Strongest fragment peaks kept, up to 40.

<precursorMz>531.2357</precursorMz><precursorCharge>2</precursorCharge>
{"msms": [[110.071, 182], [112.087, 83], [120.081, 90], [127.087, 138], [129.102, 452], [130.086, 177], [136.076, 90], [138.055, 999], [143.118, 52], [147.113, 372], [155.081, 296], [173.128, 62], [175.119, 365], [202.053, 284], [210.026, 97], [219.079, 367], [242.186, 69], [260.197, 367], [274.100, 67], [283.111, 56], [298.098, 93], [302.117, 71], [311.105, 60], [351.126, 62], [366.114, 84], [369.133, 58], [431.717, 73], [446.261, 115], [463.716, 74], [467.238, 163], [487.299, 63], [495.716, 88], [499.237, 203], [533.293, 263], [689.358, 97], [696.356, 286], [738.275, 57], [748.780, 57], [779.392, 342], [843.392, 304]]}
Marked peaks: y1-H2O = 129.10, y1-NH3 = 130.09, imm(Y) = 136.08, y1 = 147.11, b2 = 219.08, y2-H2O = 242.19, y2 = 260.20, b3-CH4SO = 302.12, b3 = 366.11, y4 = 446.26, precursor-CH4SO^2 = 499.24, y5 = 533.29, y6 = 696.36, b7-CH4SO = 738.28, y7-CH4SO = 779.39, y7 = 843.39
Proposed sequence: SMM(+15.99)YSGELK
Match confidence: 99%
Modified residues: oxidation on M3
Formula: C44H72N10O16S2
Monoisotopic mass: 1060.4569 Da
Explained intensity: 50%
Cleavages seen: 6 of 8
Species: Homo sapiens
Measured neutral mass: 1060.457 Da

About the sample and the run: Sample origin: Homo sapiens. Enzyme used for proteolysis: trypsin. Fragmentation method: HCD.